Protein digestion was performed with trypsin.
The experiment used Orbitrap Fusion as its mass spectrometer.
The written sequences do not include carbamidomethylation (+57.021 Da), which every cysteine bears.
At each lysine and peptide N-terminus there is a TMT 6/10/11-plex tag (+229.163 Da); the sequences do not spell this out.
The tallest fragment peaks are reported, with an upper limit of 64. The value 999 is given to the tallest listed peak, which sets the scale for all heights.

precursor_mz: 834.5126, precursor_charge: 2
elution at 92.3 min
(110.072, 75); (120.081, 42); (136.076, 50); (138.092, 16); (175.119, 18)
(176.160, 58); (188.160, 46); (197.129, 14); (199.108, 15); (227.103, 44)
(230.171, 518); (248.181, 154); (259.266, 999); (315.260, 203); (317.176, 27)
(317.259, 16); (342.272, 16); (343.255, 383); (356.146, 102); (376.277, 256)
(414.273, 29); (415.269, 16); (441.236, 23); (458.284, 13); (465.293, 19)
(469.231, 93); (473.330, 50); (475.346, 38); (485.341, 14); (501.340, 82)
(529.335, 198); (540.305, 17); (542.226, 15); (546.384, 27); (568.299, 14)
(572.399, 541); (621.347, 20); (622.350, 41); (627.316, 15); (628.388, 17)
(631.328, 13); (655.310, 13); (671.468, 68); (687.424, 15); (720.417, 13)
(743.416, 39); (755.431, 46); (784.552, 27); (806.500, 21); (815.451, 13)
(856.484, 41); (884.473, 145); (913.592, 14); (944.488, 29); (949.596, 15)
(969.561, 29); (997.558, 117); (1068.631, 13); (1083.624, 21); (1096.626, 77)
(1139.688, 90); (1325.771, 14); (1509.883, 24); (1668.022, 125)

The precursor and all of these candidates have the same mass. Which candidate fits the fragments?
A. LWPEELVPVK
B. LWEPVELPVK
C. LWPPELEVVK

LWPEELVPVK, choice A.

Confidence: very high, 99%
Annotation: [(376.277, "y1 +K"), (475.346, "y2 +V"), (572.399, "y3 +P"), (671.468, "y4 +V"), (784.552, "y5 +L"), (913.592, "y6 +E"), (1139.688, "y8 +PE"), (1325.771, "y9 +W"), (343.255, "b1 +L"), (529.335, "b2 +W"), (755.431, "b4 +PE"), (884.473, "b5 +E"), (997.558, "b6 +L"), (1096.626, "b7 +V"), (315.260, "a1"), (501.340, "a2"), (856.484, "a5"), (969.561, "a6"), (1068.631, "a7"), (1668.022, "parent"), (197.129, "int VP"), (199.108, "int PE-CO"), (227.103, "int PE"), (356.146, "int PEE"), (469.231, "int PEEL"), (542.226, "int WPEE"), (568.299, "int PEELV"), (230.171, "intact tag")]